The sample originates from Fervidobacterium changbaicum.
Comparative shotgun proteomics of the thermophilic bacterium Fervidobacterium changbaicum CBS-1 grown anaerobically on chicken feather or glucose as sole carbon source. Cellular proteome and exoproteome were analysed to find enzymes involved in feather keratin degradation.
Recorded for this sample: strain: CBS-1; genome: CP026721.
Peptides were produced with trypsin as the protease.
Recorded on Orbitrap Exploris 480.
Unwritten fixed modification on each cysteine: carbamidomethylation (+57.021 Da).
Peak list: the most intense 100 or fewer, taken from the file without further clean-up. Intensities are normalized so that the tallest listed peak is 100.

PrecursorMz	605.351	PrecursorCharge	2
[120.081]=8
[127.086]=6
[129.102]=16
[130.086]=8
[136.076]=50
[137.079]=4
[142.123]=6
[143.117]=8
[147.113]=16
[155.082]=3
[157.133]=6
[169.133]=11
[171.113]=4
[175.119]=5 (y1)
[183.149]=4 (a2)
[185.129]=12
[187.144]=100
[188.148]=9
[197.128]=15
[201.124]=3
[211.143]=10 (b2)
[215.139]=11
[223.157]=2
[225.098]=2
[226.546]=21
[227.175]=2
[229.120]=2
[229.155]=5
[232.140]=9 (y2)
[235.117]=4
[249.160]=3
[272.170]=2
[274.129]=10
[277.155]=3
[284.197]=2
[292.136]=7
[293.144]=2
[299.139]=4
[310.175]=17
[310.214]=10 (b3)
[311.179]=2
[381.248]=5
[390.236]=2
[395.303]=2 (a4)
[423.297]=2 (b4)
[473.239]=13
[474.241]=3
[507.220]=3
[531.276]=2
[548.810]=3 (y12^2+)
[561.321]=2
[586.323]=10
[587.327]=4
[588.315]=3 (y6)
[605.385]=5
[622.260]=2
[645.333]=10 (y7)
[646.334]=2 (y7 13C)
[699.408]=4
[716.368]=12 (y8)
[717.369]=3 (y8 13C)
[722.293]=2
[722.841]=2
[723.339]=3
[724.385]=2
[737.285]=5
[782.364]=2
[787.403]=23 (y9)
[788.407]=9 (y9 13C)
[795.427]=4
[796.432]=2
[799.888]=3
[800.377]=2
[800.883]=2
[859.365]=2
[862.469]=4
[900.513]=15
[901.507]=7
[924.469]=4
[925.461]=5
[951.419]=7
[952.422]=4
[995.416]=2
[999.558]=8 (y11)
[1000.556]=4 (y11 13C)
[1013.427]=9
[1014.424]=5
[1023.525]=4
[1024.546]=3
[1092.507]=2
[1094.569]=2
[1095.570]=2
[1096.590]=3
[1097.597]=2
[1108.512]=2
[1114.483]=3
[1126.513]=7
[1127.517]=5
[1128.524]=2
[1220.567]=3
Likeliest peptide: IPVIAAGGIADGR (prob. 99%)
Molecular formula: C53H92N16O16; Calculated monoisotopic mass: 1208.6877 Da; Bond coverage: 9 of 12; Protein's organism: Fervidobacterium changbaicum; Precursor neutral mass: 1208.687 Da; Order taken from the database: G8-D11
Further peaks fit a co-eluting peptide: IAVEAYTELAK, 2+, precursor 604.33. Ions: y1 147.113, b2 185.129, b3 284.197, y5 561.321, y6 724.385, y7 795.427, y8 924.469, y10 1094.569